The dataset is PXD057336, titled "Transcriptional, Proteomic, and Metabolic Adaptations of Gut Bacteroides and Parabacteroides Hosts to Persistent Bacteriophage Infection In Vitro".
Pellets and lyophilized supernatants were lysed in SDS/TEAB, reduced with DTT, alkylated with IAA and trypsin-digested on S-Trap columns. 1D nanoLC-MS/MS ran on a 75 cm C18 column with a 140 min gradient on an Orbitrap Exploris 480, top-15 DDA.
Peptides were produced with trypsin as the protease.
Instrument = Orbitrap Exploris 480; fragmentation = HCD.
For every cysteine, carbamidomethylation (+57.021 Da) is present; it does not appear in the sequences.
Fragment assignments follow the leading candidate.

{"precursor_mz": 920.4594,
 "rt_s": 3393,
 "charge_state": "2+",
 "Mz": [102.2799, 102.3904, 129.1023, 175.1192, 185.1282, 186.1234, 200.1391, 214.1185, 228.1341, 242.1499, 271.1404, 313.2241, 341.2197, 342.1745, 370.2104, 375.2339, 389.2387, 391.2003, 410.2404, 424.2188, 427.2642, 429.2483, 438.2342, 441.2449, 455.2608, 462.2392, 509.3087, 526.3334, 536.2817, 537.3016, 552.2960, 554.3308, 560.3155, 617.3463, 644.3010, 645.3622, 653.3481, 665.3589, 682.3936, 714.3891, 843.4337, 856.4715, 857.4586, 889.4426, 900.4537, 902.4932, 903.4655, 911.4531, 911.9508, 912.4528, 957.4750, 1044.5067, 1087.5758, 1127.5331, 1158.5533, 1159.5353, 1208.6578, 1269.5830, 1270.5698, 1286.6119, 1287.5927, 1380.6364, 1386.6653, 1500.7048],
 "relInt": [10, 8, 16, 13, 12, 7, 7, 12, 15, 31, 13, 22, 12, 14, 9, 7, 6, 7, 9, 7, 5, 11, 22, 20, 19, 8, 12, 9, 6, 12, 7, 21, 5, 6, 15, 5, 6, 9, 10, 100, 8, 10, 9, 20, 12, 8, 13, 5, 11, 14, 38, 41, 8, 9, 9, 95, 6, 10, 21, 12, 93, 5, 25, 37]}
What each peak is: 175.1192 = y1 +R, 375.2339 = y3 +SI, 560.3155 = y6 +GGA, 714.3891 = y8 +PG, 843.4337 = y9 +E, 900.4537 = y10 +G, 957.4750 = y11 +G, 1044.5067 = y12 +S, 1158.5533 = y13 +N, 1286.6119 = y14 +Q, 185.1282 = b2 +IA, 242.1499 = b3 +G, 341.2197 = b4 +V, 455.2608 = b5 +N, 554.3308 = b6 +V, 682.3936 = b7 +Q, 429.2483 = y4-NH3, 1269.5830 = y14-NH3, 438.2342 = b5-NH3, 537.3016 = b6-NH3, 665.3589 = b7-NH3, 313.2241 = a4, 427.2642 = a5, 526.3334 = a6, 911.9508 = parent-NH3++, 186.1234 = VN-CO internal, 200.1391 = VQ-CO internal, 214.1185 = VN internal, 228.1341 = VQ internal, 271.1404 = GVN internal, 342.1745 = NVQ internal, 370.2104 = GVNV internal, 441.2449 = VNVQ internal, 912.4528 = parent-NH3++ isotope
First choice: IAGVNVQNSGGEPGGGASIR (highly likely, 90%)
Modified residues: none
Chemical formula: C75H126N26O28
Calculated mass: 1838.9235 Da
Precursor mass error: -10.5 ppm
Intensity explained: 54%
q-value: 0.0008
Order not fixed by the main ion series: I1-A2, P13-G14, G15-A17, S18-I19